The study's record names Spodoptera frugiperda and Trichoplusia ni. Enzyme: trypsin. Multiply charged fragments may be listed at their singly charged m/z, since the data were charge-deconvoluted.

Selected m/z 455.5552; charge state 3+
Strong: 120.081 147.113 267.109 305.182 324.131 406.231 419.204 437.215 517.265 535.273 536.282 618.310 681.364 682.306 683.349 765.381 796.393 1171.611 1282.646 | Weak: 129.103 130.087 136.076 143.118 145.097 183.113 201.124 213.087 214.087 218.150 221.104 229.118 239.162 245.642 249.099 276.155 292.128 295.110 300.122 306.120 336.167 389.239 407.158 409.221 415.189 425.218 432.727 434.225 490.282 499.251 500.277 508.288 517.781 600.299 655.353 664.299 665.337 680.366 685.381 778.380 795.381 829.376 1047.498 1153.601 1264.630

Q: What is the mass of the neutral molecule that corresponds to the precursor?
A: With 1.00728 as the proton mass, (m/z − 1.00728) × 3 = 1363.644 Da.

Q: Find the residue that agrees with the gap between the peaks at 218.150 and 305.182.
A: That is a gap of 87.032, so it matches serine (S) (residue mass 87.032).

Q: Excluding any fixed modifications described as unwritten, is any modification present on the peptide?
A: Reportable modification: yes; oxidation on M7.

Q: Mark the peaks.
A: 120.081 immonium F, 129.103 y1-H2O, 130.087 y1-NH3, 147.113 y1, 201.124 y2-NH3, 218.150 y2, 249.099 b2-H2O, 267.109 b2, 295.110 internal-FM[Oxidation], 305.182 y3, 306.120 b3-H2O, 324.131 b3, 406.231 y4, 409.221 a4, 415.189 y7(2+), 419.204 b4-H2O, 434.225 precursor-CH4SO(3+), 437.215 b4, 508.288 a5, 517.265 y5-H2O, 535.273 y5, 536.282 b5, 618.310 y11(2+), 655.353 a6, 664.299 y6-H2O, 665.337 b6-H2O, 682.306 y6, 683.349 b6, 765.381 y7-CH4SO, 829.376 y7, 1171.611 y11-CH4SO

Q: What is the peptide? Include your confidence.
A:
1. EHGLVFM[Oxidation]ETSAK: 99%

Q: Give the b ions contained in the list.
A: b2, b3, b4, b5 and b6.

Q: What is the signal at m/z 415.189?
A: m/z 415.189 = y7(2+); the last 7 residues (FMETSAK), charge 2+.